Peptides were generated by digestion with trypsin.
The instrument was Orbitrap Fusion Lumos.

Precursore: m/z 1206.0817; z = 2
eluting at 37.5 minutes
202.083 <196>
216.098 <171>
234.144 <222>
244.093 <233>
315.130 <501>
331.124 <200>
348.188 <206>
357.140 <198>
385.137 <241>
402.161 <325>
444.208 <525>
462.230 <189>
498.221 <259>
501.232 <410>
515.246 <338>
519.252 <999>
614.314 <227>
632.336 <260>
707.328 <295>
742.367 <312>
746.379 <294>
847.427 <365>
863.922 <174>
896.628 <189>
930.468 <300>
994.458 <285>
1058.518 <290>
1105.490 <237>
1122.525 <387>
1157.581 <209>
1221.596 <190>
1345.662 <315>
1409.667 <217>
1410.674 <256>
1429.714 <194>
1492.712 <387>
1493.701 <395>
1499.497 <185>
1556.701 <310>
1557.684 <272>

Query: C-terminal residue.
Lysine (K)

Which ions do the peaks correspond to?
202.083 → SN internal
216.098 → TN internal
234.144 → y2
244.093 → NE internal
315.130 → NEA internal
331.124 → SNE internal
348.188 → y3
402.161 → SNEA internal
444.208 → b4
462.230 → y4
498.221 → b5-NH3
515.246 → b5
519.252 → y5
614.314 → b6
632.336 → y6
742.367 → b7
746.379 → y7
847.427 → y8
930.468 → y9-CH4SO
994.458 → y9
1058.518 → y10-CH4SO
1105.490 → y10-NH3
1122.525 → y10
1221.596 → y11
1345.662 → y13-CH4SO
1409.667 → y13
1410.674 → y13 isotope
1492.712 → y14-CH4SO
1556.701 → y14

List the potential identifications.
LSNEAVQIM(+15.99)STVQM(+15.99)TNLGNNSK
Certainty: confident

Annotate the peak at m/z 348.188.
The signal at m/z 348.188 is annotated y3: the last 3 residues (NSK), charge 1+.

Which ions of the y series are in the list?
y2, y3, y4, y5, y6, y7, y8, y9, y10, y11, y13 and y14.

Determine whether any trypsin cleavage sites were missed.
No site was missed.